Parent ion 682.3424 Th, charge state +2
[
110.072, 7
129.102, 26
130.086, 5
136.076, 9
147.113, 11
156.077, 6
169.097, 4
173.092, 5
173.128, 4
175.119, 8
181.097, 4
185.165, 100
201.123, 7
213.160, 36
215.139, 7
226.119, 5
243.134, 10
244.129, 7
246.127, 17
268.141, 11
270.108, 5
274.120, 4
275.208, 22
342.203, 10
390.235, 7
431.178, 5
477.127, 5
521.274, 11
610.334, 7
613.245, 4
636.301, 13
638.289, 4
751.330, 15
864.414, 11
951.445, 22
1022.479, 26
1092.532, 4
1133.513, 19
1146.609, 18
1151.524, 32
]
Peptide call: VIEASLDDMDKK (99%)
Molecular formula: C57H98N14O22S; Calculated monoisotopic mass: 1362.6701 Da; Mass error: +0.1 ppm; Explained intensity: 77%; Bonds covered: 10 of 11; Source protein: MICOS complex subunit MIC60 (LOC118270324, A0A9R0D698); Taxon: Spodoptera frugiperda; Observed mass: 1362.670 Da
Interpreted peaks:
147.113 y1
275.208 y2
390.235 y3
521.274 y4
636.301 y5
751.330 y6
864.414 y7
951.445 y8
1022.479 y9
1151.524 y10
213.160 b2
342.203 b3
129.102 y1-18
130.086 y1-17
1133.513 y10-18
185.165 a2
173.128 internal SL-28
201.123 internal SL
215.139 internal IE-28
243.134 internal IE
244.129 internal DK
431.178 internal SLDD
477.127 internal DDMD

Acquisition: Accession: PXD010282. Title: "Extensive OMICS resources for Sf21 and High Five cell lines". Organisms in this study: Spodoptera frugiperda and Trichoplusia ni. Recorded for this sample: strain: Sf21; material: cells; extract: tryptic peptides, high pH reversed-phase prefractionated; method: MaxQuant Andromeda peak list, HCD FTMS. Proteins were subjected to digestion with trypsin. Fragment m/z values are singly charged equivalents where a charge could be assigned, and as recorded otherwise.